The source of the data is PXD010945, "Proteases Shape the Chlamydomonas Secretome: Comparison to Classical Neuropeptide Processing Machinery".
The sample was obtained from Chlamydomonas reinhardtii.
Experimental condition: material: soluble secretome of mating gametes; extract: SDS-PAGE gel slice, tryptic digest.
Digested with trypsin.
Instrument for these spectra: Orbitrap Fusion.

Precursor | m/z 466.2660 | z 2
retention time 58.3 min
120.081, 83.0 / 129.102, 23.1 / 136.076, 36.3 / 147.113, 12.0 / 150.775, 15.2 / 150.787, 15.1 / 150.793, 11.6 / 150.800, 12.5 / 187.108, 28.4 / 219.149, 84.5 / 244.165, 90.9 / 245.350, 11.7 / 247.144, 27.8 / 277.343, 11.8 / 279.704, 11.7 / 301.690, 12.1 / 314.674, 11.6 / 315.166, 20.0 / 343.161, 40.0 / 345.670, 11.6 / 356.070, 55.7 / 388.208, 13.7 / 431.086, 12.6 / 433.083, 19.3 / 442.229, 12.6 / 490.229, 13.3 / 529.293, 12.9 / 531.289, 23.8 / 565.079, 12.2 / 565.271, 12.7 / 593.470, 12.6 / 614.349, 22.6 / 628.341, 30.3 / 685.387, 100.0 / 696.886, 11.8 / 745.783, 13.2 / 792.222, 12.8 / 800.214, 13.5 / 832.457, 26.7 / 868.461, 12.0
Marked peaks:
685.387  y7
244.165  y2
219.149  a2
120.081  imm F
343.161  AGDV internal
247.144  b2
832.457  y8
129.102  y1-H2O
614.349  y6
490.229  b5
147.113  y1
Top candidate: VFAGDVVPK - almost certain, 99%
Modifications: none | Elemental formula: C44H70N10O12 | Calculated monoisotopic mass: 930.5175 Da | Error: -0.0 ppm | Taxon: Chlamydomonas reinhardtii | Precursor neutral mass: 930.517 Da